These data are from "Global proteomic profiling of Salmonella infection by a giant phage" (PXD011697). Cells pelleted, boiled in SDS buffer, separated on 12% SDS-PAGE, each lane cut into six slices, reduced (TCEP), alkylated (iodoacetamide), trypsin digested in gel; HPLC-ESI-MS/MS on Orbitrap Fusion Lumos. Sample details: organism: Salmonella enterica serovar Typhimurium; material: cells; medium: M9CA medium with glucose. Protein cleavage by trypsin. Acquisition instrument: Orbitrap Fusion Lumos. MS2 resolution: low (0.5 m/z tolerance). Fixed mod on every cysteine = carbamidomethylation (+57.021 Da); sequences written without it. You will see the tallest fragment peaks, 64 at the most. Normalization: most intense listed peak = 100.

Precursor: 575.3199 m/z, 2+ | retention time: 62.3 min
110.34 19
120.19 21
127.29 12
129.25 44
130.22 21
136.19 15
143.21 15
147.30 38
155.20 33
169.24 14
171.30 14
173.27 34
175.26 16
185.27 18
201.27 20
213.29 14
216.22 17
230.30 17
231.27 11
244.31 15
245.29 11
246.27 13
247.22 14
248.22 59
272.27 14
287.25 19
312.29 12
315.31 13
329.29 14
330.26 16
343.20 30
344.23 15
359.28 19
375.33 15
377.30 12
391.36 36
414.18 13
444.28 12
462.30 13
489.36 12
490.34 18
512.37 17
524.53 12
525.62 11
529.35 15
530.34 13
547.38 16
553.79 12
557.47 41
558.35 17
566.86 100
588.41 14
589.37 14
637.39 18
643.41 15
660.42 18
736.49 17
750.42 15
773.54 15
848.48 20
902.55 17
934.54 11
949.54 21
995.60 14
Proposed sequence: [Delta:H(2)C(2)]-KFNLMLETK (confidence 0.75); alternatively AATRM[Oxidation]ILETK (confidence 0.10); alternatively none of these (confidence 0.15)
More than one sequence is compatible with the scan.
Observed mass: 1148.625 Da
Fragment annotation, assuming the first: imm. F (120.19), y1-H2O (129.25), y1 (147.30), b1 (155.20), y2 (248.22), y3 (377.30), y4 (490.34), b4-NH3 (512.37), b4 (529.35), b5-NH3 (643.41), b5 (660.42), b6 (773.54), y7 (848.48), b7 (902.55), y8 (995.60)